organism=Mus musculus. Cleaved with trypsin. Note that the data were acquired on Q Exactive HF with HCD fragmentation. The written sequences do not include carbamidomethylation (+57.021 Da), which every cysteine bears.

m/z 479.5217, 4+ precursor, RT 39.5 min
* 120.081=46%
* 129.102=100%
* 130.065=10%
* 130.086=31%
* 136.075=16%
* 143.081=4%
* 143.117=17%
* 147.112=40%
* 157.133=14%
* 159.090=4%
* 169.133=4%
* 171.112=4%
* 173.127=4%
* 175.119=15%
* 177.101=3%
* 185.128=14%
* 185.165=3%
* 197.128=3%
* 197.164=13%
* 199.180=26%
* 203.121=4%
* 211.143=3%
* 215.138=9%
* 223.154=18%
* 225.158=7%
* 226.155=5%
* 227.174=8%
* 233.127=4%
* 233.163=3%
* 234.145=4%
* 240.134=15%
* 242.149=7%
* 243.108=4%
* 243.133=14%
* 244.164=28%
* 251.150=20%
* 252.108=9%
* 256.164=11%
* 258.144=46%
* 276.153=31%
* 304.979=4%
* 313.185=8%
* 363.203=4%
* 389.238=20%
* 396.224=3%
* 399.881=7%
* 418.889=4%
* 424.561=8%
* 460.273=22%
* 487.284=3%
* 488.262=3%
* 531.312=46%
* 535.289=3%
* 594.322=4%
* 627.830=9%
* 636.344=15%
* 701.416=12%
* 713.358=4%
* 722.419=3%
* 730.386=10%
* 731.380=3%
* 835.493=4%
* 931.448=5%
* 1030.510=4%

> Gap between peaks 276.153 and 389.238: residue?
Difference 113.085, in line with leucine or isoleucine (L/I) (residue mass 113.084).

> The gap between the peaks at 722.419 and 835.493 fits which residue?
The difference is 113.074, which corresponds to leucine or isoleucine (L/I), residue mass 113.084.

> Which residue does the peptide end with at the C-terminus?
K (lysine).

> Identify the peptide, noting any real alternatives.
KLLETHIHNQGLAAIEK
Certainty: 99%
Next best: none

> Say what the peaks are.
| m/z | ion |
|---|---|
| 129.102 | y1-H2O |
| 130.086 | y1-NH3 |
| 147.112 | y1 |
| 169.133 | b3-H2O++ |
| 225.158 | b2-NH3 |
| 234.145 | b4-NH3++ |
| 242.149 | GLA internal |
| 256.164 | LAA internal |
| 258.144 | y2-H2O |
| 276.153 | y2 |
| 313.185 | GLAA internal |
| 389.238 | y3 |
| 424.561 | b11+++ |
| 460.273 | y4 |
| 531.312 | y5 |
| 535.289 | b9-NH3++ |
| 627.830 | b11-NH3++ |
| 636.344 | b11++ |
| 701.416 | y7 |
| 722.419 | b6 |
| 835.493 | b7 |

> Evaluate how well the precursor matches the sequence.
Theoretical m/z = 479.5245, thus error = -5.7 ppm.

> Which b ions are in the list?
b6, b7 and b11.

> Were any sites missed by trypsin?
Count: 1. Location: after K1.

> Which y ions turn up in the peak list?
y1, y2, y3, y4, y5 and y7.